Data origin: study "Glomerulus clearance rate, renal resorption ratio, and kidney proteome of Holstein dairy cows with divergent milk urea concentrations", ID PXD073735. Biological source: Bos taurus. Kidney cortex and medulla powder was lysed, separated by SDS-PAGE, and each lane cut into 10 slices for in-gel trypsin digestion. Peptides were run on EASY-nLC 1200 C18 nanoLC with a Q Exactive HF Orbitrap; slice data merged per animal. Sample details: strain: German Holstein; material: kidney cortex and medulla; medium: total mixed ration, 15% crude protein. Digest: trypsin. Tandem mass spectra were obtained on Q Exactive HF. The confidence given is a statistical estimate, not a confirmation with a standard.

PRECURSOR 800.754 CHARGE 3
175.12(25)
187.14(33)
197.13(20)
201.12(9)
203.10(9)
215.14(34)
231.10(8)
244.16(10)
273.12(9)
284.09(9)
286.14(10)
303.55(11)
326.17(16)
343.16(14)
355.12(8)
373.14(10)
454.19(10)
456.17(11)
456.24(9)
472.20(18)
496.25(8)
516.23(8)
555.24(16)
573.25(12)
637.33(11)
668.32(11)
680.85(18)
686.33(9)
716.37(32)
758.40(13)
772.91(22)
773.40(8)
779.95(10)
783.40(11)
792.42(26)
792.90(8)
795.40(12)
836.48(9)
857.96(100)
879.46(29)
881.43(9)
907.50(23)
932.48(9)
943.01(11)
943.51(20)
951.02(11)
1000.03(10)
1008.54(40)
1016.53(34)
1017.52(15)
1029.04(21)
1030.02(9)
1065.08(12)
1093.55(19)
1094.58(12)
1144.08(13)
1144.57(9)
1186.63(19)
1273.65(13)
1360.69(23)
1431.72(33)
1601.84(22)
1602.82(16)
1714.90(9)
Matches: {"ITEGDAVIGIASSGLHSNGFSLVR": "99%"}
PTMs: none | Chemical formula: C104H170N30O35 | Monoisotopic mass: 2399.2445 Da | Intensity explained: 69% | Bond coverage: 15 of 23 | Protein: Trifunctional purine biosynthetic protein adenosine-3 (GART, Q59A32) | Taxon: Bos taurus
Ion assignments: 857.96 (y17++), 215.14 (b2), 1016.53 (y9), 1431.72 (y14), 187.14 (a2), 716.37 (y14++), 879.46 (y8), 792.42 (y16-H2O++), 175.12 (y1), 907.50 (y18++), 1360.69 (y13), 1601.84 (y16), 772.91 (y15++), 1029.04 (y21++), 197.13 (b2-H2O), 943.51 (y19++ isotope), 1186.63 (y11), 1093.55 (y22++), 680.85 (y13++), 326.17 (b3-H2O), 343.16 (internal GDAV), 1144.08 (y23++), 1273.65 (y12), 637.33 (y12++), 943.01 (y19++), 668.32 (b7-H2O), 373.14 (internal EGDA), 286.14 (internal DAV), 203.10 (internal TE-CO), 881.43 (b19-H2O++), 1714.90 (y17), 686.33 (b7), 201.12 (internal SL), 231.10 (internal TE), 792.90 (y16-NH3++), 516.23 (b5)